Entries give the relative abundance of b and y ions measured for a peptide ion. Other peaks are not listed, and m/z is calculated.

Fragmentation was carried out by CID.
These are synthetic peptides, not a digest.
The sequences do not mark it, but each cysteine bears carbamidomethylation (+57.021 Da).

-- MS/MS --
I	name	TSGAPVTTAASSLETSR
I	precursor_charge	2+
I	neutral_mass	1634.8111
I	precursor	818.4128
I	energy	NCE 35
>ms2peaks
246.11  2 <b3>,
262.15  1 <y2>,
317.15  10 <b4>,
363.20  7 <y3>,
414.20  1 <b5>,
425.72  1 <y8++>,
461.24  1 <y9++>,
492.24  12 <y4>,
513.27  8 <b6>,
562.28  1 <y11++>,
605.33  9 <y5>,
611.82  1 <y12++>,
614.31  4 <b7>,
660.34  99 <y13++>,
692.36  21 <y6>,
695.86  6 <y14++>,
715.36  8 <b8>,
724.37  8 <y15++>,
779.39  37 <y7>,
786.40  8 <b9>,
850.43  47 <y8>,
857.44  7 <b10>,
921.46  38 <y9>,
944.47  5 <b11>,
1022.51  35 <y10>,
1031.50  2 <b12>,
1123.56  55 <y11>,
1144.58  3 <b13>,
1222.63  5 <y12>,
1273.63  5 <b14>,
1319.68  100 <y13>,
1374.67  2 <b15>,
1390.72  1 <y14>,
1447.74  2 <y15>,
1461.71  1 <b16>

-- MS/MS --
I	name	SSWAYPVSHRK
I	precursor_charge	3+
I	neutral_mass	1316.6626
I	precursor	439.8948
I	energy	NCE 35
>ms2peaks
147.11  3 <y1>,
175.07  8 <b2>,
220.64  1 <y3++>,
264.16  1 <y4++>,
303.21  1 <y2>,
313.69  1 <y5++>,
361.15  2 <b3>,
362.22  3 <y6++>,
432.19  2 <b4>,
443.75  1 <y7++>,
479.27  31 <y8++>,
508.24  1 <b9++>,
527.30  1 <y4>,
572.31  100 <y9++>,
586.29  1 <b10++>,
595.25  1 <b5>,
615.82  3 <y10++>,
626.37  1 <y5>,
692.30  1 <b6>,
723.43  1 <y6>,
791.37  1 <b7>,
957.53  1 <y8>,
1015.46  1 <b9>

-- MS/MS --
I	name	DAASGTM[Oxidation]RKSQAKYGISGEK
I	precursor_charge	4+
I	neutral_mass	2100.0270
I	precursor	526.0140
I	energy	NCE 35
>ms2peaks
147.11  1 <y1>,
167.09  1 <y3++>,
187.07  5 <b2>,
210.61  1 <y4++>,
258.11  4 <b3>,
267.15  1 <y5++>,
276.16  1 <y2>,
294.50  1 <y8+++>,
295.66  1 <y6++>,
312.15  1 <b9+++>,
318.17  1 <y9+++>,
333.18  1 <y3>,
345.14  1 <b4>,
360.86  1 <y10+++>,
402.16  1 <b5>,
407.53  1 <b12+++>,
420.21  3 <y4>,
432.57  1 <y12+++>,
441.24  1 <y8++>,
450.23  1 <b13+++>,
467.72  1 <b9++>,
476.76  1 <y9++>,
484.60  2 <y13+++>,
503.21  3 <b6>,
523.59  1 <b15+++>,
533.29  2 <y5>,
533.62  2 <y14+++>,
561.28  1 <b16+++>,
567.30  1 <y15+++>,
575.27  1 <b11++>,
584.30  3 <y11++>,
590.29  8 <b17+++>,
590.31  8 <y6>,
609.30  6 <b18+++>,
638.99  100 <y18+++>,
648.35  2 <y12++>,
650.24  1 <b7>,
662.67  5 <y19+++>,
674.84  5 <b13++>,
726.40  1 <y13++>,
753.38  6 <y7>,
756.37  1 <b14++>,
784.88  1 <b15++>,
799.92  1 <y14++>,
806.35  1 <b8>,
841.42  1 <b16++>,
850.44  1 <y15++>,
878.95  1 <y16++>,
881.47  1 <y8>,
884.94  2 <b17++>,
913.45  1 <b18++>,
922.47  1 <y17++>,
934.44  1 <b9>,
952.51  1 <y9>,
993.51  1 <y19++>,
1021.47  1 <b10>,
1080.57  1 <y10>,
1149.53  1 <b11>,
1167.60  1 <y11>,
1220.57  1 <b12>,
1348.66  1 <b13>

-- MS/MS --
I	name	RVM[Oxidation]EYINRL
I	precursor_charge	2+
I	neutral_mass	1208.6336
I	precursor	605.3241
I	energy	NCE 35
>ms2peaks
256.18  4 <b2>,
258.17  1 <y4++>,
266.63  1 <b4++>,
288.20  4 <y2>,
348.16  2 <b5++>,
402.25  5 <y3>,
403.21  8 <b3>,
404.22  2 <y6++>,
461.73  1 <b7++>,
477.74  3 <y7++>,
515.33  8 <y4>,
527.27  6 <y8++>,
532.25  65 <b4>,
539.78  100 <b8++>,
678.39  92 <y5>,
695.32  29 <b5>,
807.44  9 <y6>,
808.40  52 <b6>,
922.45  21 <b7>,
954.47  5 <y7>,
1053.54  9 <y8>

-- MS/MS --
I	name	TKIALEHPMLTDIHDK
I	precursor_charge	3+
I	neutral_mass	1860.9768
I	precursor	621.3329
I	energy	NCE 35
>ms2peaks
200.10  1 <y3++>,
230.15  6 <b2>,
262.14  1 <y2>,
264.18  1 <b5++>,
314.16  1 <y5++>,
343.23  5 <b3>,
364.68  1 <y6++>,
397.23  1 <b7++>,
399.20  1 <y3>,
414.27  1 <b4>,
421.22  1 <y7++>,
511.28  1 <b9++>,
512.28  10 <y4>,
527.36  2 <b5>,
535.27  10 <y9++>,
567.82  3 <b10++>,
627.31  1 <y5>,
656.40  1 <b6>,
668.32  2 <y11++>,
675.86  11 <b12++>,
724.86  8 <y12++>,
728.36  2 <y6>,
732.40  1 <b13++>,
760.38  39 <y13++>,
793.46  9 <b7>,
800.93  5 <b14++>,
816.92  100 <y14++>,
841.44  3 <y7>,
858.44  4 <b15++>,
890.51  1 <b8>,
972.48  1 <y8>,
1021.55  1 <b9>,
1069.53  5 <y9>,
1134.63  1 <b10>,
1206.59  1 <y10>,
1235.68  1 <b11>,
1335.64  1 <y11>,
1350.71  1 <b12>,
1448.72  1 <y12>

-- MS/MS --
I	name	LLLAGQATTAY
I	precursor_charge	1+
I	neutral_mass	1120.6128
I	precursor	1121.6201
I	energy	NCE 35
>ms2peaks
340.26  1 <b3>,
354.17  1 <y3>,
411.30  3 <b4>,
455.21  1 <y4>,
468.32  1 <b5>,
526.25  1 <y5>,
596.38  7 <b6>,
654.31  3 <y6>,
667.41  17 <b7>,
711.33  8 <y7>,
768.46  19 <b8>,
782.37  10 <y8>,
869.51  34 <b9>,
895.45  21 <y9>,
940.55  100 <b10>,
1008.54  1 <y10>

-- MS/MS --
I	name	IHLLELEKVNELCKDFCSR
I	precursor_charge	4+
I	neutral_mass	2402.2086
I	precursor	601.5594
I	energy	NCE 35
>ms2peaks
175.12  1 <y1>,
182.62  1 <b3++>,
211.59  1 <y3++>,
239.16  1 <b4++>,
251.15  9 <b2>,
262.15  1 <y2>,
271.46  1 <y6+++>,
285.13  1 <y4++>,
359.22  1 <b9+++>,
360.23  1 <b6++>,
362.50  1 <y8+++>,
364.23  4 <b3>,
397.24  1 <b10+++>,
406.69  1 <y6++>,
422.18  1 <y3>,
440.25  1 <b11+++>,
443.53  1 <y10+++>,
476.55  1 <y11+++>,
477.32  1 <b4>,
477.95  1 <b12+++>,
486.70  1 <y7++>,
519.25  3 <y12+++>,
531.29  2 <b13+++>,
538.33  2 <b9++>,
543.25  4 <y8++>,
562.26  1 <y13+++>,
569.25  6 <y4>,
595.35  1 <b10++>,
606.36  1 <b5>,
607.77  1 <y9++>,
612.33  1 <b15+++>,
642.97  6 <y15+++>,
659.87  3 <b11++>,
664.79  5 <y10++>,
680.67  15 <y16+++>,
684.28  5 <y5>,
714.32  5 <y11++>,
714.70  5 <b17+++>,
716.41  2 <b12++>,
718.36  100 <y17+++>,
743.71  1 <b18+++>,
764.05  3 <y18+++>,
778.37  5 <y12++>,
796.43  2 <b13++>,
812.37  2 <y6>,
842.89  3 <y13++>,
848.49  2 <b7>,
860.48  1 <b14++>,
899.43  3 <y14++>,
963.96  4 <y15++>,
972.40  1 <y7>,
976.58  1 <b8>,
991.52  1 <b16++>,
1020.50  1 <y16++>,
1075.65  1 <b9>,
1077.04  1 <y17++>,
1085.49  1 <y8>,
1189.69  1 <b10>,
1427.64  1 <y11>,
1431.82  1 <b12>

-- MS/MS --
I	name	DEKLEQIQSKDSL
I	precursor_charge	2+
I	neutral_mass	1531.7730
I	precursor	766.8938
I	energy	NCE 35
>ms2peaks
219.13  1 <y2>,
245.08  4 <b2>,
334.16  3 <y3>,
339.18  3 <y6++>,
372.18  4 <b6++>,
373.17  6 <b3>,
462.26  9 <y4>,
486.26  19 <b4>,
524.27  2 <y9++>,
536.27  7 <b9++>,
549.29  34 <y5>,
600.32  29 <b10++>,
615.30  19 <b5>,
644.86  40 <y11++>,
657.83  65 <b11++>,
677.35  25 <y6>,
701.35  79 <b12++>,
709.38  100 <y12++>,
743.36  25 <b6>,
790.43  19 <y7>,
856.44  21 <b7>,
918.49  17 <y8>,
984.50  18 <b8>,
1047.53  28 <y9>,
1071.53  10 <b9>,
1160.62  21 <y10>,
1199.63  13 <b10>,
1288.71  3 <y11>,
1314.65  3 <b11>,
1401.69  1 <b12>

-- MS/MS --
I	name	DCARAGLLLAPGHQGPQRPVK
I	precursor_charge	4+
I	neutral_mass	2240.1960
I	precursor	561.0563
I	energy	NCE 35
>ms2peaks
167.12  1 <y4+++>,
172.12  1 <y3++>,
242.15  1 <y6+++>,
246.18  1 <y2>,
250.17  1 <y4++>,
252.11  1 <b4++>,
261.16  1 <y7+++>,
276.06  2 <b2>,
287.62  1 <b5++>,
303.85  1 <y8+++>,
314.20  1 <y5++>,
316.13  2 <b6++>,
343.23  1 <y3>,
347.10  1 <b3>,
349.53  1 <y9+++>,
368.54  1 <y10+++>,
372.68  4 <b7++>,
391.24  1 <y7++>,
400.89  17 <y11+++>,
424.57  10 <y12+++>,
429.22  10 <b8++>,
444.90  1 <b13+++>,
455.27  2 <y8++>,
462.27  5 <y13+++>,
485.76  24 <b9++>,
499.34  3 <y4>,
499.96  10 <y14+++>,
503.20  7 <b4>,
506.59  4 <b15+++>,
521.28  20 <b10++>,
523.80  8 <y9++>,
537.65  7 <y15+++>,
538.94  4 <b16+++>,
552.31  44 <y10++>,
569.81  1 <b11++>,
574.24  3 <b5>,
580.34  2 <y17+++>,
581.63  3 <b17+++>,
598.32  2 <b12++>,
600.83  100 <y11++>,
627.39  3 <y5>,
631.26  5 <b6>,
632.37  4 <y18+++>,
633.66  5 <b18+++>,
636.35  38 <y12++>,
656.05  15 <y19+++>,
666.85  17 <b13++>,
692.89  38 <y13++>,
709.40  1 <y20+++>,
724.45  3 <y6>,
730.88  2 <b14++>,
744.35  10 <b7>,
749.44  8 <y14++>,
759.39  3 <b15++>,
781.47  2 <y7>,
805.98  1 <y15++>,
834.49  1 <y16++>,
857.43  9 <b8>,
870.01  1 <y17++>,
909.53  1 <y8>,
970.51  2 <b9>,
983.58  1 <y19++>,
1041.55  3 <b10>,
1103.61  1 <y10>,
1138.60  1 <b11>

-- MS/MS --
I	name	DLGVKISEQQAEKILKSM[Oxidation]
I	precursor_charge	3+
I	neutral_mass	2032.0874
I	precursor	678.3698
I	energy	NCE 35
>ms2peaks
229.12  11 <b2>,
253.09  11 <y2>,
257.16  1 <b5++>,
286.14  21 <b3>,
304.18  1 <y5++>,
357.21  10 <b7++>,
368.23  10 <y6++>,
381.18  13 <y3>,
385.21  11 <b4>,
421.73  1 <b8++>,
432.75  1 <y7++>,
468.27  6 <y8++>,
485.76  3 <b9++>,
494.26  22 <y4>,
513.30  4 <b5>,
532.29  13 <y9++>,
585.31  7 <b11++>,
596.32  18 <y10++>,
607.35  26 <y5>,
626.39  12 <b6>,
649.83  1 <b12++>,
660.85  24 <y11++>,
704.36  41 <y12++>,
713.42  9 <b7>,
735.44  16 <y6>,
760.90  68 <y13++>,
770.42  21 <b14++>,
824.95  100 <y14++>,
826.96  22 <b15++>,
842.46  13 <b8>,
864.49  14 <y7>,
874.48  7 <y15++>,
891.01  23 <b16++>,
903.00  30 <y16++>,
934.53  13 <b17++>,
935.52  17 <y8>,
959.54  1 <y17++>,
970.52  7 <b9>,
1063.58  3 <y9>,
1098.58  4 <b10>,
1169.62  3 <b11>,
1191.64  1 <y10>,
1298.66  8 <b12>,
1320.68  1 <y11>,
1407.71  1 <y12>,
1426.75  1 <b13>,
1520.80  1 <y13>,
1539.84  1 <b14>,
1652.92  1 <b15>

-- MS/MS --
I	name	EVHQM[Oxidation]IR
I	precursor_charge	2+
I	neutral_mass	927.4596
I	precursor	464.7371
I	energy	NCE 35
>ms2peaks
175.12  12 <y1>,
229.12  4 <b2>,
282.15  2 <y4++>,
288.20  8 <y2>,
321.14  1 <b5++>,
350.68  100 <y5++>,
366.18  12 <b3>,
400.22  27 <y6++>,
435.24  13 <y3>,
494.24  3 <b4>,
563.30  35 <y4>,
641.27  5 <b5>,
700.36  9 <y5>,
754.36  16 <b6>,
799.42  1 <y6>

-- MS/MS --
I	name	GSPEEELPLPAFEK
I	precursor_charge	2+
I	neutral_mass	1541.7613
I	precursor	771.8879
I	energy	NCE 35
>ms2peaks
276.16  1 <y2>,
371.16  1 <b4>,
423.22  5 <y3>,
494.26  1 <y4>,
500.20  4 <b5>,
522.29  1 <y9++>,
591.31  30 <y5>,
629.24  9 <b6>,
651.33  1 <y11++>,
699.86  100 <y12++>,
704.40  2 <y6>,
742.33  43 <b7>,
743.38  10 <y13++>,
801.45  92 <y7>,
839.38  1 <b8>,
914.53  20 <y8>,
952.46  20 <b9>,
1043.58  11 <y9>,
1049.52  1 <b10>,
1120.55  6 <b11>,
1172.62  6 <y10>,
1267.62  4 <b12>,
1301.66  1 <y11>,
1396.66  2 <b13>,
1398.72  1 <y12>

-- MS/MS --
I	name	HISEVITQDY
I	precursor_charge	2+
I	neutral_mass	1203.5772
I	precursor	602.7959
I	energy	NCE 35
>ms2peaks
182.08  4 <y1>,
251.15  3 <b2>,
297.11  17 <y2>,
338.18  1 <b3>,
340.19  1 <b6++>,
390.72  3 <b7++>,
425.17  10 <y3>,
454.75  2 <b8++>,
467.22  3 <b4>,
512.26  11 <b9++>,
526.21  60 <y4>,
566.29  19 <b5>,
639.30  13 <y5>,
679.38  100 <b6>,
738.37  3 <y6>,
780.43  18 <b7>,
867.41  1 <y7>,
908.48  27 <b8>,
954.44  1 <y8>,
1023.51  16 <b9>,
1067.53  1 <y9>